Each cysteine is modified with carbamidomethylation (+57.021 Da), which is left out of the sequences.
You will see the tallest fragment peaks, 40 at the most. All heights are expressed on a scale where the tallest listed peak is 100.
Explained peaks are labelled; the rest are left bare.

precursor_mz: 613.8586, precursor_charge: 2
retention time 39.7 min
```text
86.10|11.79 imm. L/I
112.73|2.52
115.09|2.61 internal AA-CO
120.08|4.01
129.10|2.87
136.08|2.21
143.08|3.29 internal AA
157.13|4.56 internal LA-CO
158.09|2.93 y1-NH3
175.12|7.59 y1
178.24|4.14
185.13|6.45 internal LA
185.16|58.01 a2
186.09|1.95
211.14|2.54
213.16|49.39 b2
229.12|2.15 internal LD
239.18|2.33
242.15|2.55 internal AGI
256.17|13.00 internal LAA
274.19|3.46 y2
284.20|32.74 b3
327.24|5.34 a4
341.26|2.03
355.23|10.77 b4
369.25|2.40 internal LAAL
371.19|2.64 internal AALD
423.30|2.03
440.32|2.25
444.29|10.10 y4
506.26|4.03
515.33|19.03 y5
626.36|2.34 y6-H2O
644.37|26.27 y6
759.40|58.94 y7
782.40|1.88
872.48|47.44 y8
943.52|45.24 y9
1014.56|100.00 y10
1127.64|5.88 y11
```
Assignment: VLAALDEAGIVR
Posterior probability: 0.99
Modifications: none; Formula: C54H95N15O17; Calculated mass: 1225.7030 Da; Bonds covered: 10 of 11; Residues the ladder does not order: G9-I10

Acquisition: The sample material stems from Prevotella intermedia ATCC 25611 = DSM 20706. Sample conditions: strain: ATCC 25611. Digestion protease: trypsin. Setup: Orbitrap Fusion Lumos, HCD.